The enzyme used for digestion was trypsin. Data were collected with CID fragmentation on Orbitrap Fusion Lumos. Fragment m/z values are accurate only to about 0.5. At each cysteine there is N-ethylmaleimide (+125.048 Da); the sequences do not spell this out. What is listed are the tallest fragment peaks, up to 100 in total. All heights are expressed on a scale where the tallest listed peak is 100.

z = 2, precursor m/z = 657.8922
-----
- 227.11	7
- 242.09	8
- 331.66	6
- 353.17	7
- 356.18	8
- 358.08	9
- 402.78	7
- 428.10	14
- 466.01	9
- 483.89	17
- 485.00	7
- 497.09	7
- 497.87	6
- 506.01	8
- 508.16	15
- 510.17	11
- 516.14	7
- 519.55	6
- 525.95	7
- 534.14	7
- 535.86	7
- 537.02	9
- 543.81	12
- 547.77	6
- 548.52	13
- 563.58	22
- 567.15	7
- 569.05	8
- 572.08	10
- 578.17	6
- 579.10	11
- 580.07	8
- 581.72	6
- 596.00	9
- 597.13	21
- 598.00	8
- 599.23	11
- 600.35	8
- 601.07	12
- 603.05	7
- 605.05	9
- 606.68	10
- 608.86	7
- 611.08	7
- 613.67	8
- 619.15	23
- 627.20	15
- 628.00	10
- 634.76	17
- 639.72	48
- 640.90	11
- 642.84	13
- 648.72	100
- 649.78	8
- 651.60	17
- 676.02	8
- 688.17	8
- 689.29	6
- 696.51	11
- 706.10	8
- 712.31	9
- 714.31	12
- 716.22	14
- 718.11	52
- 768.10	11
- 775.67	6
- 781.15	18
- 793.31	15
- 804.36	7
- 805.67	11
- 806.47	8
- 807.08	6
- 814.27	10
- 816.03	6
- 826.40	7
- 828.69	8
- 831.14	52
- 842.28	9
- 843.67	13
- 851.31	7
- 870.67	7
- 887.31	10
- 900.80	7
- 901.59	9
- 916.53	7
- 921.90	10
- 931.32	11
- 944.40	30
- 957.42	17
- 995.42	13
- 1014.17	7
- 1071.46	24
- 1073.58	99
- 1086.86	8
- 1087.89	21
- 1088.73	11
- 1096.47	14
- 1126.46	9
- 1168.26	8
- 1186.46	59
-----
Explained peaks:
- precursor-H2O++, 648.72
- y9, 1073.58
- y10, 1186.46
- y6, 718.11
- y7, 831.14
- y8, 944.40
- b9, 1071.46
- y5, 619.15
- b5, 597.13
- b8, 957.42
- b7-NH3, 793.31
- y7-NH3, 814.27
- y3, 358.08
- b4-H2O, 466.01
- b2, 242.09
- b5 isotope, 598.00
- b3-H2O, 353.17
Candidate peptides:
* KIEILVNFNPK (confidence 99%)
PTMs: none | Chemical formula: C62H103N15O16 | Precursor error: -0.7 ppm | Explained intensity: 39% | Order taken from the database: N7-F8, P10-K11